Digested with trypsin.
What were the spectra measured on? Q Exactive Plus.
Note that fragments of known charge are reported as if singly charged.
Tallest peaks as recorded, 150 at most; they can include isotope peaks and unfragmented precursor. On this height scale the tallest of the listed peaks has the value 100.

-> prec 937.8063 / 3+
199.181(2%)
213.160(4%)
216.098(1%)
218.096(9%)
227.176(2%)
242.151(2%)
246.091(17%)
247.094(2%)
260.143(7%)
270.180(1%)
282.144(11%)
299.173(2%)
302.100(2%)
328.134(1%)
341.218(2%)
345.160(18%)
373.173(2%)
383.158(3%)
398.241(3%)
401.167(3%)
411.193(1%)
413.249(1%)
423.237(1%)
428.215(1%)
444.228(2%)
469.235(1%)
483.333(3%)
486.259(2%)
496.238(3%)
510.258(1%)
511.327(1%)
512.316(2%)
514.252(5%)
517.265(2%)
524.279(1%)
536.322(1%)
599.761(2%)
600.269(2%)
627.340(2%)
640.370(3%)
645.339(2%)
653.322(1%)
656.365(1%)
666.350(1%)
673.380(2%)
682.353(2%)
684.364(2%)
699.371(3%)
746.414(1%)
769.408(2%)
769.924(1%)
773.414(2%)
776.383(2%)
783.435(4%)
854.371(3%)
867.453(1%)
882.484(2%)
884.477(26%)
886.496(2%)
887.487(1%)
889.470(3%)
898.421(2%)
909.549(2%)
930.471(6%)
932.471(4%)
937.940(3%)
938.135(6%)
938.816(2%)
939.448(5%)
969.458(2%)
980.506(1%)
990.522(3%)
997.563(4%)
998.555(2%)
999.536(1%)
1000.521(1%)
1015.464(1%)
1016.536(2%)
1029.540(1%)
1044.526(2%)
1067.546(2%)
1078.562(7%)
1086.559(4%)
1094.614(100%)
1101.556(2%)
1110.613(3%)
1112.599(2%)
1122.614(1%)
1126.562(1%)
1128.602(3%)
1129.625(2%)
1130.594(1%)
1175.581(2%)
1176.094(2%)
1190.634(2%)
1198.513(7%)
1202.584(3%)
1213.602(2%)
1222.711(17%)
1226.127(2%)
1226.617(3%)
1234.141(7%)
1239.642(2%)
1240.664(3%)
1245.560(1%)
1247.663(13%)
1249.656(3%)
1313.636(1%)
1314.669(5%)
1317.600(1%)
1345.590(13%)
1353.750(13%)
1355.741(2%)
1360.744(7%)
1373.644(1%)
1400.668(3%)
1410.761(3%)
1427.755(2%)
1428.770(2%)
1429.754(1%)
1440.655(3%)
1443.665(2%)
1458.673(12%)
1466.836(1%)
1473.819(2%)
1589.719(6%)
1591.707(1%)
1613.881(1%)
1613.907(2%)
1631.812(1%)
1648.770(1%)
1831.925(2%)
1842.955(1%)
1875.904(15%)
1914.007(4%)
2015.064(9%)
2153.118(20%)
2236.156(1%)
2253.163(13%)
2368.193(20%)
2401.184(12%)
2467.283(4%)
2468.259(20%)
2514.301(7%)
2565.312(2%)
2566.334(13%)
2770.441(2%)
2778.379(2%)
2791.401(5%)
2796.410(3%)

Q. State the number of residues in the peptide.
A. The peptide is 24 residues long.

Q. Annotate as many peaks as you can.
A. y3+ at 423.24, y4+ at 536.32, y5+ at 673.38, y7+ at 884.48, y8+ at 997.56, y9+ at 1094.61, y10+ at 1222.71, y11+ at 1353.75, y12+ at 1466.84, y13+ at 1613.91, y16+ at 1914.01, y17+ at 2015.06, y19+ at 2253.16, y20+ at 2368.19, y21+ at 2467.28, y21++ at 1234.14, y22+ at 2566.33, b2+ at 246.09, b3+ at 345.16, b4+ at 444.23, b8+ at 898.42, b9+ at 969.46, b11+ at 1198.51, b11++ at 599.76, b12+ at 1345.59, b13+ at 1458.67, b14+ at 1589.72, y6-H2O+ at 769.41, y7-NH3+ at 867.45, y19-NH3+ at 2236.16, b3-NH3+ at 328.13, b13-H2O+ at 1440.66, a2+ at 218.10, a12+ at 1317.60, internal-MK at 260.14, b2+ isotope at 247.09

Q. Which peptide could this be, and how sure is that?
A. NMVVDTHTANDFIMKPLPNHLFTR
Estimated probability: 0.99